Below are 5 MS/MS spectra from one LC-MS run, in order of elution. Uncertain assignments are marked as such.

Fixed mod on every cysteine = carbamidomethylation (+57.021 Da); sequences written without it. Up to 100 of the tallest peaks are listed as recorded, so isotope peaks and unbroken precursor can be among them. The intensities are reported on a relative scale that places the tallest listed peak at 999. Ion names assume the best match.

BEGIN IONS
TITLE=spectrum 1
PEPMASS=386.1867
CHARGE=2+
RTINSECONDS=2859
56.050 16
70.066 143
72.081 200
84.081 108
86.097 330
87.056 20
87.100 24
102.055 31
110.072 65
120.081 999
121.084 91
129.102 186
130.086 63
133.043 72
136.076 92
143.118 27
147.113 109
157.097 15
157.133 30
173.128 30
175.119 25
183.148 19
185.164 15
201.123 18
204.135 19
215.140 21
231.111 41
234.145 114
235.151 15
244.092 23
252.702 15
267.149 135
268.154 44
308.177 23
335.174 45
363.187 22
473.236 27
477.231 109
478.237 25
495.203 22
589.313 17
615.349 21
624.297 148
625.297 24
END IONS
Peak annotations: no assignments
Candidate sequences: no confident match

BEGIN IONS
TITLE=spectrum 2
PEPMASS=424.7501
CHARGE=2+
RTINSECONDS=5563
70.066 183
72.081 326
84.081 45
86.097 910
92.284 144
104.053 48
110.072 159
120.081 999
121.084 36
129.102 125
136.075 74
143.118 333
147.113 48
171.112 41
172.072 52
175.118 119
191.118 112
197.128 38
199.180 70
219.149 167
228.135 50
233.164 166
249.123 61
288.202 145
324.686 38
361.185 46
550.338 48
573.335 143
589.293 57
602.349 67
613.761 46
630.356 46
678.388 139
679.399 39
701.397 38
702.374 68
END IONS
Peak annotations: no assignments
Candidate sequences: unknown

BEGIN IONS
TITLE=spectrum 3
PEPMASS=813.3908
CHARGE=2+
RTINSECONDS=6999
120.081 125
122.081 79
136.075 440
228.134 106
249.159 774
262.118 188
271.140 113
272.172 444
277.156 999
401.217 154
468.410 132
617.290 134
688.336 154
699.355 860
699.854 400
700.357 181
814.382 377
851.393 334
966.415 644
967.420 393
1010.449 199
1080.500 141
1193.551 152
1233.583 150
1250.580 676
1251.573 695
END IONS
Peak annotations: no assignments
Candidate sequences: unassigned

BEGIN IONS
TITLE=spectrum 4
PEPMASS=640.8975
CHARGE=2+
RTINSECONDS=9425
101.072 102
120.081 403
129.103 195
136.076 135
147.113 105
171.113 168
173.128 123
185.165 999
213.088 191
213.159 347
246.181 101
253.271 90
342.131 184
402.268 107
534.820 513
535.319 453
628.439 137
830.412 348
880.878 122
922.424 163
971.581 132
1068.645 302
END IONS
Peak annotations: y1-H2O (129.103); y1 (147.113); int(IG) (171.113); a2 (185.165); int(PD) (213.088); b2 (213.159); y2 (246.181); int(PDE) (342.131); y4 (402.268); y10 2+ (534.820); y10 2+ M+1 (535.319); y6 (628.439); y9 (971.581); y10 (1068.645)
Candidate sequences:
  LVPDEVIIGVVK (prob. 90%)

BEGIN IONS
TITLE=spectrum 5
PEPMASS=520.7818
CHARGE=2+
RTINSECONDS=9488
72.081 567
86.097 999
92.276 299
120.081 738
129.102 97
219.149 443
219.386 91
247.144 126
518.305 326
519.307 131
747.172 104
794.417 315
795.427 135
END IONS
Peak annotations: immonium V (72.081); immonium F (120.081); a2 (219.149); b2 (247.144); y4 (518.305); y4 M+1 (519.307); y6 (794.417); y6 M+1 (795.427)
Candidate sequences:
  VFFEPVFR (prob. 55%)

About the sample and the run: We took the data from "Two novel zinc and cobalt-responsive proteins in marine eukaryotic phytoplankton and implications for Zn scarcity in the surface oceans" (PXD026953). Digestion protease: trypsin. Instrument for these spectra: Q Exactive.